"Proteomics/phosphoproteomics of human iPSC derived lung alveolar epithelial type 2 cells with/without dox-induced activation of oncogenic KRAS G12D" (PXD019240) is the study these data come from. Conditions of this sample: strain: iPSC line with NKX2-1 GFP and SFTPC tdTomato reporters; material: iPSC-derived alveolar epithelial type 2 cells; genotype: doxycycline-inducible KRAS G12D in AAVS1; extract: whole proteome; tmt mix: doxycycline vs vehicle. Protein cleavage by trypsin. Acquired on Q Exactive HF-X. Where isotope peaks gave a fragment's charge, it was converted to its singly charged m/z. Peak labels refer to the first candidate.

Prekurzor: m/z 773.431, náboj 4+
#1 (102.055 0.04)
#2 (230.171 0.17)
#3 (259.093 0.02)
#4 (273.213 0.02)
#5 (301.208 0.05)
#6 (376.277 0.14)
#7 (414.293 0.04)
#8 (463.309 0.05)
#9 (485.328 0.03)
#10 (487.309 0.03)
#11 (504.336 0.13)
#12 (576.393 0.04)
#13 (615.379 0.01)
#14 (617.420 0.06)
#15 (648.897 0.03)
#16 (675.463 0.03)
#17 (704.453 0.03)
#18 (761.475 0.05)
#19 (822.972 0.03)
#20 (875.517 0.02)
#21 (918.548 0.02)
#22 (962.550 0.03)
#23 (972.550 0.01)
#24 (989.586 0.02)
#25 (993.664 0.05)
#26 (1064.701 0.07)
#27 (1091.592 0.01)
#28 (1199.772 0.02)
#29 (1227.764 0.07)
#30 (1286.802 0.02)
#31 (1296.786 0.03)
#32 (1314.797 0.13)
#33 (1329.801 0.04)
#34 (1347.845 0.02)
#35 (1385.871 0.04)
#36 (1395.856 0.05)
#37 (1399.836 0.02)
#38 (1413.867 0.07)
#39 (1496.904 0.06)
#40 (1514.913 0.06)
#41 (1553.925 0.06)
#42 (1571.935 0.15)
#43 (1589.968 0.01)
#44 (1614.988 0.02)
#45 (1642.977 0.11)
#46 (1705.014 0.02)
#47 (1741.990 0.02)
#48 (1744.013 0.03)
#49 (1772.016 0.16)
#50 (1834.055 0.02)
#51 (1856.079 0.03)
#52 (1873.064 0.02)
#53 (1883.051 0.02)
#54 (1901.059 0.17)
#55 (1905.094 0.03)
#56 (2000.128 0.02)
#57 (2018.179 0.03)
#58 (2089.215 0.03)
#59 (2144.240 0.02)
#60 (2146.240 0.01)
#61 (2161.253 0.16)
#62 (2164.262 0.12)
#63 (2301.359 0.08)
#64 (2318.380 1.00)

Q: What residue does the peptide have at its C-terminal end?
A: Lysine, i.e. K.

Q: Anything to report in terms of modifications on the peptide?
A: Yes (a TMT 6/10/11-plex tag on the N-terminus, a TMT 6/10/11-plex tag on K3 and a TMT 6/10/11-plex tag on K23).

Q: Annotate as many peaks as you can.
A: 376.28: y1, 504.34: y2, 617.42: y3, 704.45: y4, 761.48: y5, 875.52: y6, 962.55: y7, 1091.59: y8, 993.66: b5, 1064.70: b6, 1227.76: b7, 1314.80: b8, 1413.87: b9, 1514.91: b10, 1571.94: b11, 1642.98: b12, 1772.02: b13, 1901.06: b14, 2000.13: b15, 487.31: y2-NH3, 1296.79: b8-H2O, 648.90: b8-H2O^2+, 1395.86: b9-H2O, 1496.90: b10-H2O, 1553.93: b11-H2O, 1883.05: b14-H2O, 1199.77: a7, 1286.80: a8, 1385.87: a9, 1614.99: a12, 1744.01: a13, 1873.06: a14, 259.09: int(EE), 102.06: E immonium, 230.17: tag ion

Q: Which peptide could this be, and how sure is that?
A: [TMT6plex]-LVK[TMT6plex]GHAYSVTGAEEVESNGSLQK[TMT6plex]
Certainty: very high, 99%
Competing matches: n/a

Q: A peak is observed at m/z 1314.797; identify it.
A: Assignment for m/z 1314.797: b8, i.e. the first 8 residues (LVKGHAYS), charge 1+.

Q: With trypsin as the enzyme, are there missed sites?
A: Total missed: 1 (after K3).